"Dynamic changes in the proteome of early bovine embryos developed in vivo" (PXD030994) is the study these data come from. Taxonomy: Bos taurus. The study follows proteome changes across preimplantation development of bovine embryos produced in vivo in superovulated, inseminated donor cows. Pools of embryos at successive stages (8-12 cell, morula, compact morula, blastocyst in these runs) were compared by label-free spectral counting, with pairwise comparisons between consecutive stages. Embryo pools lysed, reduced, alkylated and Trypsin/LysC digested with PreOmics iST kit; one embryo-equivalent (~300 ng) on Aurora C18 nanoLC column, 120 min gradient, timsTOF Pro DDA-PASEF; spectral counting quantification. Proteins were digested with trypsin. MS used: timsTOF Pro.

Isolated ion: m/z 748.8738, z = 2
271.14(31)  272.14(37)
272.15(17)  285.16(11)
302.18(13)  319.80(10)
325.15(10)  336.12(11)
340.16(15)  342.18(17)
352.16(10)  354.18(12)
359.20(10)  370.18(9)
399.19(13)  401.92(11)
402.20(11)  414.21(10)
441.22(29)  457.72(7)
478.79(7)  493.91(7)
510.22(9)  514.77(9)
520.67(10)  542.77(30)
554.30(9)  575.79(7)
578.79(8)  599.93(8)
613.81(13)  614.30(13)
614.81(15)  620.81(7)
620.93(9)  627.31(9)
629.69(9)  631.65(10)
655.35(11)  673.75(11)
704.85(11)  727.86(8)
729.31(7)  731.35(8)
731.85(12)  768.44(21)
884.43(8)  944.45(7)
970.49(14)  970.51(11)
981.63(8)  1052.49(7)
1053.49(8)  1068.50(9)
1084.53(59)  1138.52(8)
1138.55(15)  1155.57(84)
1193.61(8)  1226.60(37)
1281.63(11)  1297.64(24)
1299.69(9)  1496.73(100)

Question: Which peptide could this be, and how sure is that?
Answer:
  AQAAAGGSDLTLHER - 0.99

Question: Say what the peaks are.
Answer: b3 271.14 | b4-NH3 325.15 | b4 342.18 | y3 441.22 | b7-NH3 510.22 | y10 2+ 542.77 | y4 554.30 | y12 2+ 613.81 | y5 655.35 | y14-NH3 2+ 704.85 | b9 729.31 | y6 768.44 | y8 970.49 | y10 1084.53 | y11-NH3 1138.55 | y11 1155.57 | b13 1193.61 | y12 1226.60 | y13 1297.64 | parent 1496.73